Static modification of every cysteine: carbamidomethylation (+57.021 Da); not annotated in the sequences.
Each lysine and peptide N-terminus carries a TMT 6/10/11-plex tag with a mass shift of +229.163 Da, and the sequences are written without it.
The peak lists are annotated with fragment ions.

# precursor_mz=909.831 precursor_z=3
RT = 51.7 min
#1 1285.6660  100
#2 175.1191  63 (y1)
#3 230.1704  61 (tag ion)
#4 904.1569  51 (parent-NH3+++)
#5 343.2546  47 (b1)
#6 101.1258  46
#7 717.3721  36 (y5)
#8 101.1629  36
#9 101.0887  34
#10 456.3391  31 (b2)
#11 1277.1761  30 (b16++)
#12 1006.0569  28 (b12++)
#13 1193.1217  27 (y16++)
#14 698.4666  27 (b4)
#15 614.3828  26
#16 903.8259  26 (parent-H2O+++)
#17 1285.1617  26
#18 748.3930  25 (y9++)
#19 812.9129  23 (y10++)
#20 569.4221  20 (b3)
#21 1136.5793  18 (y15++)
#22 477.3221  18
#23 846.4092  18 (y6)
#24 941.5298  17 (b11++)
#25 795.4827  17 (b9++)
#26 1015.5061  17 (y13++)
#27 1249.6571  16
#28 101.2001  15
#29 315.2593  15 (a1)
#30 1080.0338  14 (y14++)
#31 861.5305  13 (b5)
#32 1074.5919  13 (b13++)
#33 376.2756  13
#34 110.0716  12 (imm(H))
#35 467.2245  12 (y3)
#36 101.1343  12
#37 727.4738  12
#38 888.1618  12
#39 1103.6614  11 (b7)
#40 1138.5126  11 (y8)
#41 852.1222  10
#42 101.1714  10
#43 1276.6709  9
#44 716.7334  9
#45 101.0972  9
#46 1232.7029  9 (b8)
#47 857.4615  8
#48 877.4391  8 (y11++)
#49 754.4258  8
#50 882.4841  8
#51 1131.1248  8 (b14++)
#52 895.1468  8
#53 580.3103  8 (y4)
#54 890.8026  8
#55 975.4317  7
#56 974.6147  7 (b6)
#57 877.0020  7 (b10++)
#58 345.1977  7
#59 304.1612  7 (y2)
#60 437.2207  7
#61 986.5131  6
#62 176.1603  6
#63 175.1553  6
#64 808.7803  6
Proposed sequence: LLLEYLEEKYEEHLYER [99%]
Elemental formula: C121[13C]8H197N25[15N]2O37
Calculated monoisotopic mass: 2726.4573 Da
Bond coverage: 16 of 16
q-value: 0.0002
Protein: Glutathione S-transferase class-mu 26 kDa isozyme (P08515)
Measured neutral mass: 2726.471 Da
Order taken from the database: none

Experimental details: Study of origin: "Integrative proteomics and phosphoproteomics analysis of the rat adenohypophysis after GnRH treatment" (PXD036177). The sample derives from Rattus norvegicus. Sample details: material: adenohypophysis; multiplexed conditions: negative control and GnRH (gonadorelin) treated. The digest was prepared with trypsin. Tandem mass spectra were obtained on Q Exactive HF by means of HCD fragmentation.